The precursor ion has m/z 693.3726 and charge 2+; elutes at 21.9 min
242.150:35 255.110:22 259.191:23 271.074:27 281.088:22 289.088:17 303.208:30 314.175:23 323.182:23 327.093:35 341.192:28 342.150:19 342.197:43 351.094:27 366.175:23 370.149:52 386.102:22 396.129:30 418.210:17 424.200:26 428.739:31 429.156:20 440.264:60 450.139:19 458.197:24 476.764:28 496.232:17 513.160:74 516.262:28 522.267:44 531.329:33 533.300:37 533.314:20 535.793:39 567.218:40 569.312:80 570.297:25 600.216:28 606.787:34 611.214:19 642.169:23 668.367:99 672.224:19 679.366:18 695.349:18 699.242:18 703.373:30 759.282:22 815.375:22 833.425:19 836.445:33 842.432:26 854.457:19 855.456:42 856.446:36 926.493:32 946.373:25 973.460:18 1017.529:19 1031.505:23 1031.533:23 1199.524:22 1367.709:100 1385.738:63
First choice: QLIQAEGLDDKR [high, 90%]
Elemental formula: C58H100N18O21
Calculated mass: 1384.7310 Da
Precursor error: -0.3 ppm
Backbone bonds with an ion: 4 of 11
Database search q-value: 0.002
Protein match: DNA 3'-5' helicase (BruAb1_1408, Q57C96)
Location: 164-175
Order not shown by the fragments: Q1-L2, Q4-E6, G7-D10, K11-R12
Peak annotations: b2 242.150, y2 303.208, y9++ 516.262, y6 703.373, y7-NH3 815.375, b8-NH3 836.445, y9 1031.505, precursor 1385.738

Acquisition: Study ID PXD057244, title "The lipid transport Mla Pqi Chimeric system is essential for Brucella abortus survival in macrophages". Origin (species): Brucella abortus. Sample details: material: cell lysate; extract: Strep-tag affinity pull-down of MpcA (MagStrep XT beads). Peptides were produced with trypsin as the protease. The instrument in this experiment was timsTOF Pro.